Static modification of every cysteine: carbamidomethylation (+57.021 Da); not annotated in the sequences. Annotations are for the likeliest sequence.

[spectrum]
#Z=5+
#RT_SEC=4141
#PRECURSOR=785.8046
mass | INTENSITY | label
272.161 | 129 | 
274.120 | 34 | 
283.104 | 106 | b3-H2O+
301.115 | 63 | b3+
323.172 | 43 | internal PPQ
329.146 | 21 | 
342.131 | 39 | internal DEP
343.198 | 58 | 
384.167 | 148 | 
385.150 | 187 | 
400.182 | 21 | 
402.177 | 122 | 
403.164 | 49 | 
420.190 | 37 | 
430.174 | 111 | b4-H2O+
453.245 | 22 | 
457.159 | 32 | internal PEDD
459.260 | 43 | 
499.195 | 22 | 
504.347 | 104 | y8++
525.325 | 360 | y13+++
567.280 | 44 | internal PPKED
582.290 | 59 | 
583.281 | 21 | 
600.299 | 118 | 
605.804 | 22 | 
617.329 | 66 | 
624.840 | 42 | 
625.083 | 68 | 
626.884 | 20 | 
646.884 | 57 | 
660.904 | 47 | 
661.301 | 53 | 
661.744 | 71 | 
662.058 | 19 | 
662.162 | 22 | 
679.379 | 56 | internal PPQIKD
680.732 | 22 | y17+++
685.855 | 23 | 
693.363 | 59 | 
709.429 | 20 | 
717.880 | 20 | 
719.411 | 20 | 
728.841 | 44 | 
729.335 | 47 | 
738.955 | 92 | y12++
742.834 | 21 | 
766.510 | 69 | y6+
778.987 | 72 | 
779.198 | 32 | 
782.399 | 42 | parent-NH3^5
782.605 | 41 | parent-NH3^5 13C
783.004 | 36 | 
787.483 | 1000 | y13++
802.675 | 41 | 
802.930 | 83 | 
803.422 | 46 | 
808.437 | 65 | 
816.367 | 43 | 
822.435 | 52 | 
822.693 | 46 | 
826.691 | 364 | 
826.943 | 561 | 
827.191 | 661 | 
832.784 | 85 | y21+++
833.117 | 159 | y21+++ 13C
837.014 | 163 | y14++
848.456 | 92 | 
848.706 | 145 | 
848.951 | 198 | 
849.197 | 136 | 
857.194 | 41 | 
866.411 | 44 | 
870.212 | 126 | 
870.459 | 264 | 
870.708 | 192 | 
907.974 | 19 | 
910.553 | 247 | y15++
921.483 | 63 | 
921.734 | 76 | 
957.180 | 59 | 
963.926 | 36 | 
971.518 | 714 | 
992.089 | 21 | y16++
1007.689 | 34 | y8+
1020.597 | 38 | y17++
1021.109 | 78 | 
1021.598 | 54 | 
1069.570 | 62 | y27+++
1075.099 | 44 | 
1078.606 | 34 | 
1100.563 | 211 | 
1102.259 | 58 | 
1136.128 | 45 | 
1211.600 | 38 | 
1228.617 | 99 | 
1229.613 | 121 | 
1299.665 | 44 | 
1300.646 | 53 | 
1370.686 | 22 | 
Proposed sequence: ENGFSSPPQIKDEPEDDGYFVPPKEDIKPLKRPR, 90%
Modifications: none; Molecular formula: C176H270N46O56; Calculated mass: 3923.9694 Da; Precursor mass error: +4.4 ppm; Share of listed intensity explained: 30%; Cleavages seen: 11 of 33; Source protein: DNA topoisomerase 1 (TOP1, P11387); Residues: 107-140; Species: Homo sapiens; Observed mass: 3923.987 Da

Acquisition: The origin of the sample is Homo sapiens. Experimental condition: treatment: SP1 motif DNA; method: label-free; reduction/alkylation: DTT and iodoacetamide. Protease used: trypsin. MS/MS fragmentation: HCD.